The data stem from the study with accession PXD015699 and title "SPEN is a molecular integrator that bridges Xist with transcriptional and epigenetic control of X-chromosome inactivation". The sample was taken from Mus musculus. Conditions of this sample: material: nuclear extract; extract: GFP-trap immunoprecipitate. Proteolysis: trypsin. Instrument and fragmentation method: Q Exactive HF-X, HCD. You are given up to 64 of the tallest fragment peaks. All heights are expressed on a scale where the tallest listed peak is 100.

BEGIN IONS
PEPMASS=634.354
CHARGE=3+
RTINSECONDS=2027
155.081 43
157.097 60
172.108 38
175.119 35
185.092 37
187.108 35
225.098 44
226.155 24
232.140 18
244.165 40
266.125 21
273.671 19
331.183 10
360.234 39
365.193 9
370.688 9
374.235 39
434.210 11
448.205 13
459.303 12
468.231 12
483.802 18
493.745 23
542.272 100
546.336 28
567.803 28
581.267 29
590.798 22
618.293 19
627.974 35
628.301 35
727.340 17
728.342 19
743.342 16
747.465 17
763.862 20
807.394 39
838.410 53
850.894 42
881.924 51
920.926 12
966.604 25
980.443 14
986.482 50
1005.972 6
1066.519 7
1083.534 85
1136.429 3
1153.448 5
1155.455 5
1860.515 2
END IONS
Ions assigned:
y2-H2O 226.155
y2 244.165
b2 266.125
b3 365.193
b4-H2O 434.210
b8++ 468.231
y9++ 483.802
b5 581.267
y9 966.604
Match: HQVSEPKEPEAAIKLPK (high, 90%)
Modified residues: none
Elemental formula: C85H141N23O26
Explained intensity: 14%
Cleavages seen: 5 of 16
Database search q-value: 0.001
Source protein: DNA (cytosine-5)-methyltransferase 1 (Dnmt1, P13864)
Location: 1125-1141
Residues the ladder does not order: H1-Q2, S4-E5, P6-E8, P9-L15, P16-K17